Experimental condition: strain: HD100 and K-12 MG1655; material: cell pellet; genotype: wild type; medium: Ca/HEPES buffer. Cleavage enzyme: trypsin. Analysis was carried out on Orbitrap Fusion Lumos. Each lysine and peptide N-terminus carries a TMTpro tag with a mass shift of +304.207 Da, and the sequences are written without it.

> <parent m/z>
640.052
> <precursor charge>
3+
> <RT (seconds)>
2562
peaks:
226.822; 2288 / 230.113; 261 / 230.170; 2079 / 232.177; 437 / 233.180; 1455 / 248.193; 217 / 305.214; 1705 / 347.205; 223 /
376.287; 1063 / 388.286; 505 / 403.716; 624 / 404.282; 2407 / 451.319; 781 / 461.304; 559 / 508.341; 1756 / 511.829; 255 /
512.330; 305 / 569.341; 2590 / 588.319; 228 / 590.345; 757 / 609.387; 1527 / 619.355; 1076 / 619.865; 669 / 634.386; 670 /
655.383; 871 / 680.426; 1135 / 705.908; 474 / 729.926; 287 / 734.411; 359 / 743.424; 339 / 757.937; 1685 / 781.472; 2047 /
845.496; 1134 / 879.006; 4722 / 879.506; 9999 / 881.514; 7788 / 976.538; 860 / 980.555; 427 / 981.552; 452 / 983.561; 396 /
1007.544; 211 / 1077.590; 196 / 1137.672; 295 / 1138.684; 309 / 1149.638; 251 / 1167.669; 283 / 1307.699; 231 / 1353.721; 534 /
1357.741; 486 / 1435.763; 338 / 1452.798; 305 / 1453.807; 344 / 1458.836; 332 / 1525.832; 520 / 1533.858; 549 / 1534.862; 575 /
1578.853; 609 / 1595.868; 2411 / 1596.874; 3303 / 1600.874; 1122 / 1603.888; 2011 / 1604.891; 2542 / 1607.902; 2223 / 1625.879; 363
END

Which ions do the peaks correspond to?
451.319 (y1), 508.341 (y2), 609.387 (y3), 680.426 (y4), 781.472 (y5), 757.937 (y9++), 404.282 (b1), 461.304 (b2), 590.345 (b3), 511.829 (b4++), 1137.672 (b5), 569.341 (b5++), 619.865 (b6++), 655.383 (b7++), 705.908 (b8++), 734.411 (b9++), 376.287 (a1), 230.113 (int ATG), 305.214 (cleaved tag), 512.330 (b4++ M+1), 1138.684 (b5 M+1)

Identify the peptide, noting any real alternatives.
VGEKDTATGK [99%]

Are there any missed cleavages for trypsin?
The sequence shows 1: after K4.